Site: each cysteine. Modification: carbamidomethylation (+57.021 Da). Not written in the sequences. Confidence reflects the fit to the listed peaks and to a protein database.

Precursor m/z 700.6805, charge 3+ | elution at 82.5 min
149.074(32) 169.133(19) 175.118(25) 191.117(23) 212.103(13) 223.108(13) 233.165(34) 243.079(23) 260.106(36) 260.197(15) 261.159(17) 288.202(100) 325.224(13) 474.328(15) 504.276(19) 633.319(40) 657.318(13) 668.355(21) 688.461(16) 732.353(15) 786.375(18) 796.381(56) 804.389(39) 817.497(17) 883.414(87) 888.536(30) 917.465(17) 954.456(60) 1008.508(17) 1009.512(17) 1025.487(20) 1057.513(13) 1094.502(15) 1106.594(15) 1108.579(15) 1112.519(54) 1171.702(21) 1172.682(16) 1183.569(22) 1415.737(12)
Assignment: FLGQETQIASAASYETDLR
Assignment confidence: 0.99
Modifications: none | Bond coverage: 12 of 18 | Organism: Streptococcus mutans | Order taken from the database: F1-L2, G3-Q7, T16-D17
Assigned peaks: y1 175.12 | y2 288.20 | y4 504.28 | y5 633.32 | y6 796.38 | y7 883.41 | y8 954.46 | y9 1025.49 | y10 1112.52 | b2 261.16 | b7 804.39 | b8 917.47 | y10-H2O 1094.50 | b7-H2O 786.38 | a2 233.17
Probable co-eluting peptide: MQPVKVDEPSVAETITILK/3 at m/z 700.05, with b2 260.11 | y2 260.20 | y4 474.33 | y6 688.46 | y7 817.50 | y8 888.54

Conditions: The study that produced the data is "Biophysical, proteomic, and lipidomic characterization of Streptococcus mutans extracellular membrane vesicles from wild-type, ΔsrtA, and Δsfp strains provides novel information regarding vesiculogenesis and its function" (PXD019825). The sample was obtained from Streptococcus mutans serotype C. The sample: material: cytoplasmic membrane; medium: Terleckyj defined medium; genotype: sfp deletion. Protease used: trypsin. Data were collected on Q Exactive HF.